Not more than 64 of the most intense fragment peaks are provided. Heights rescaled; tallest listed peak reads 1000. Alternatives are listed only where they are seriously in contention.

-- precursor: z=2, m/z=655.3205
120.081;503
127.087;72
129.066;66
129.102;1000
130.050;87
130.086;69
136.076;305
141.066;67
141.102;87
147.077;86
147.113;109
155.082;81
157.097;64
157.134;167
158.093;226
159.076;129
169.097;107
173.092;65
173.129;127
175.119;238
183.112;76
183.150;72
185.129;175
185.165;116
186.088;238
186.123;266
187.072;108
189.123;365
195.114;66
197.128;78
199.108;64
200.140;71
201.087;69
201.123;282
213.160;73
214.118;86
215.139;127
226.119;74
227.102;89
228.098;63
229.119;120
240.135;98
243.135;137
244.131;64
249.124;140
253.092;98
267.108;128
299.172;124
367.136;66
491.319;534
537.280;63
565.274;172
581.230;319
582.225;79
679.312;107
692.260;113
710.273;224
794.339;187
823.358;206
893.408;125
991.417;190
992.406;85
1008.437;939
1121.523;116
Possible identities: {"NAIEHNDVDIVA": "high"}
Formula: C55H88N16O21
Theoretical neutral mass: 1308.6310 Da
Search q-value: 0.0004
Neutral mass: 1308.626 Da
Residues whose order the peaks leave open: N1-A2, E4-H5, V11-A12
Peak identities: 158.09 a2, 186.09 b2, 189.12 y2, 299.17 b3, 367.14 internal HND, 537.28 a5, 565.27 b5, 679.31 b6, 794.34 b7, 893.41 b8, 991.42 b9-NH3, 1008.44 b9, 1121.52 b10

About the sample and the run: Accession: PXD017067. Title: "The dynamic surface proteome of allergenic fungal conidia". Conditions of this sample: organism: Alternaria alternata; material: resting conidia. Proteolytic enzyme: trypsin. Spectrometer: Q Exactive.